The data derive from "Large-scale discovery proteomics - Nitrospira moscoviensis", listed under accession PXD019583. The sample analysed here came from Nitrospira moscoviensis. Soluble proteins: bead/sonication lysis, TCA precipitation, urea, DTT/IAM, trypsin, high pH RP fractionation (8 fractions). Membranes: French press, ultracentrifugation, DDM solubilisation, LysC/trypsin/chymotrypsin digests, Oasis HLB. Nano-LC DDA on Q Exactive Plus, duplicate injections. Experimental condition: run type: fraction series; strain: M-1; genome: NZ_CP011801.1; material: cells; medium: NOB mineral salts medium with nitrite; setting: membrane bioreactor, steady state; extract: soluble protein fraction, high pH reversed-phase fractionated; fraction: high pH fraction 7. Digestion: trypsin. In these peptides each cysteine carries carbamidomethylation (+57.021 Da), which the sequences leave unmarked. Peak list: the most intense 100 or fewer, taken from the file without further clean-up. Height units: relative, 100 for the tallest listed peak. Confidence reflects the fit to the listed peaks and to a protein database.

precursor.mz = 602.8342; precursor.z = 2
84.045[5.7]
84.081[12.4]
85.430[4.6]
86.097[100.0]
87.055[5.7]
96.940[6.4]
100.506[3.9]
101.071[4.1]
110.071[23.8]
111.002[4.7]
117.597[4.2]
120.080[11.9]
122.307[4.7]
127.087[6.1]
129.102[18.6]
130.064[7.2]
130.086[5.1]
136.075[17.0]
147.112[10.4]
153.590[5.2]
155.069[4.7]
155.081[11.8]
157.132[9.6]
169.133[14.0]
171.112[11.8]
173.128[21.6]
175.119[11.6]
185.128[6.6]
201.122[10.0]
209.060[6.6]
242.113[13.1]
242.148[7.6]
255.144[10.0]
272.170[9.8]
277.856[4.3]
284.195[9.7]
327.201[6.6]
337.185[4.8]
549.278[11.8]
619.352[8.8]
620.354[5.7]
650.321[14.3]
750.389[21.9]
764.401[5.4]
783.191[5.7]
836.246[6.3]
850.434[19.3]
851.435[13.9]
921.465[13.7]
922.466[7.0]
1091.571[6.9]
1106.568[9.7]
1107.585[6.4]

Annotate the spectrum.
L/I immonium: 86.097
b2: 171.112
y1: 175.119
internal GLA: 242.148
b3: 284.195
y5: 549.278
y6: 650.321
y8: 850.434
y8 iso1: 851.435
y9: 921.465
y9 iso1: 922.466
y11: 1091.571

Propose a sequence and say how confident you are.
  IGLASLTGSVMR | fairly confident, 90%

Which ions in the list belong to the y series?
y1, y5, y6, y8, y9 and y11.

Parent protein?
Putative Peptidase M16 (NITMOv2_4602, A0A0K2GJE6), residues 99 to 110.

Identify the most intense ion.
The peak at m/z 86.097 comes from L/I immonium, that is, the immonium ion of leucine or isoleucine.